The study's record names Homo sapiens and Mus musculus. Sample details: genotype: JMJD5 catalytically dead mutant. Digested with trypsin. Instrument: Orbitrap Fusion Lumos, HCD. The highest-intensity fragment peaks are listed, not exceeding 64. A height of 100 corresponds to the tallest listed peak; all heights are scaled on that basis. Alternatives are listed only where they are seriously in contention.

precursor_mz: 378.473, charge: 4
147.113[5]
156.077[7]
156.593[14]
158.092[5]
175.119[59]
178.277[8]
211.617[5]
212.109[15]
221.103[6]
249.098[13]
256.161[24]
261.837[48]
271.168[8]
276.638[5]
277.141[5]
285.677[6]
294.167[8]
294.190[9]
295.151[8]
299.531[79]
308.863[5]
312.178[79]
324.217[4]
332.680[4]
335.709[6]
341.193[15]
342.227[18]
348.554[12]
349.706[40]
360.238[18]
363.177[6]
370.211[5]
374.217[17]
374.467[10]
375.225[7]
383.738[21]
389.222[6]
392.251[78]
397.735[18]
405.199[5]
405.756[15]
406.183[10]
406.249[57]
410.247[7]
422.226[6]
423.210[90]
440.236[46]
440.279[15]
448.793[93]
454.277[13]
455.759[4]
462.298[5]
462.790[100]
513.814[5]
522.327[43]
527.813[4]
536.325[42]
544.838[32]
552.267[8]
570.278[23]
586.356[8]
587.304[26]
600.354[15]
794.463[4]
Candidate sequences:
- KRERQILFQHR, probability 99%
Elemental formula: C66H111N25O16; Calculated monoisotopic mass: 1509.8641 Da; Bonds covered: 7 of 10; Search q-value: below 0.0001; Observed mass: 1509.863 Da
Ion assignments: b7++ 462.790, y3-NH3+ 423.210, y2+ 312.178, y1+ 175.119, b6++ 406.249, y3+ 440.236, b8++ 536.325, b5++ 349.706, y4+ 587.304, y4-NH3+ 570.278, b6-NH3++ 397.735, p-NH3++++ 374.217, b9++ 600.354, y3-NH3++ 212.109, b5-NH3++ 341.193, y2++ 156.593, b7-NH3++ 454.277, p-NH3++++ iso1 374.467, b6+++ 271.168, y2-NH3+ 295.151, y2-H2O+ 294.167, y3-H2O+ 422.226, b4++ 285.677, b7+++ 308.863, y1-NH3+ 158.092, b6-NH3+ 794.463, b8-NH3++ 527.813